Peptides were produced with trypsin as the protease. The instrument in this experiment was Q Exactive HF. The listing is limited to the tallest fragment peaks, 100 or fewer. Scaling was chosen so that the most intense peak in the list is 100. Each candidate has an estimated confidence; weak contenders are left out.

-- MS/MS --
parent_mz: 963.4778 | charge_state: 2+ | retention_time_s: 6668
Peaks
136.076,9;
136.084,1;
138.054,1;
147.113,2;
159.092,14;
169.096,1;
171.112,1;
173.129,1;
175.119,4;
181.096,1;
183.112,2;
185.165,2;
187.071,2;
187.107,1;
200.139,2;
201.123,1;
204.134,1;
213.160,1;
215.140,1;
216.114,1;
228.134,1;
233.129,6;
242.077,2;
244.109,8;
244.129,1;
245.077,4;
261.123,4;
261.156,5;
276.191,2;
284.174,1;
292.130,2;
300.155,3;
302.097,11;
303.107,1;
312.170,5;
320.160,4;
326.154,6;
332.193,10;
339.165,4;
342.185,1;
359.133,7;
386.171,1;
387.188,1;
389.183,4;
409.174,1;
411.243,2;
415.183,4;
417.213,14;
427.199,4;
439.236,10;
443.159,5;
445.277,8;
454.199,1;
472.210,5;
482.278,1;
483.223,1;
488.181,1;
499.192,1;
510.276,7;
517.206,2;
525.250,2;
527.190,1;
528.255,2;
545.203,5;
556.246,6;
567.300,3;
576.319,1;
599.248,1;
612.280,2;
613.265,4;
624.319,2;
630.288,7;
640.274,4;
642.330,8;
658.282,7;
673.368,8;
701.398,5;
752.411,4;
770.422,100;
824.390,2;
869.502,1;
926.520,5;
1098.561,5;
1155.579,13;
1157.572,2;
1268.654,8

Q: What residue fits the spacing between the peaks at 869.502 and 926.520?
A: Gap of 57.018 observed, consistent with residue mass 57.021 for glycine (G).

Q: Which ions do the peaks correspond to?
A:
m/z 147.113: y1
m/z 204.134: y2
m/z 261.156: y3
m/z 332.193: y4
m/z 445.277: y5
m/z 576.319: y6
m/z 673.368: y7
m/z 770.422: y8
m/z 869.502: y9
m/z 926.520: y10
m/z 1098.561: y12
m/z 1155.579: y13
m/z 1268.654: y14
m/z 244.109: b2
m/z 359.133: b3
m/z 488.181: b4
m/z 545.203: b5
m/z 658.282: b6
m/z 187.107: y2-NH3
m/z 244.129: y3-NH3
m/z 527.190: b5-H2O
m/z 640.274: b6-H2O
m/z 216.114: a2
m/z 517.206: a5
m/z 630.288: a6
m/z 171.112: GI internal
m/z 187.071: EG internal
m/z 228.134: IGG internal
m/z 245.077: DE internal
m/z 300.155: EGI internal
m/z 302.097: DEG internal
m/z 326.154: PPM internal
m/z 342.185: PML internal
m/z 415.183: DEGI internal
m/z 439.236: PPML internal
m/z 510.276: PPMLA internal
m/z 567.300: PPMLAG internal
m/z 159.092: Imm-W

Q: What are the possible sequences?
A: GWDEGIIGGDGVPPMLAGGK
Posterior probability: 99%

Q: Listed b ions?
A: b2, b3, b4, b5 and b6.

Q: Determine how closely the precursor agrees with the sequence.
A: +3.0 ppm, based on a calculated m/z of 963.4749.

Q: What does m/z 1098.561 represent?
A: Ion y12 is the peak at m/z 1098.561: the last 12 residues (GDGVPPMLAGGK), charge 1+.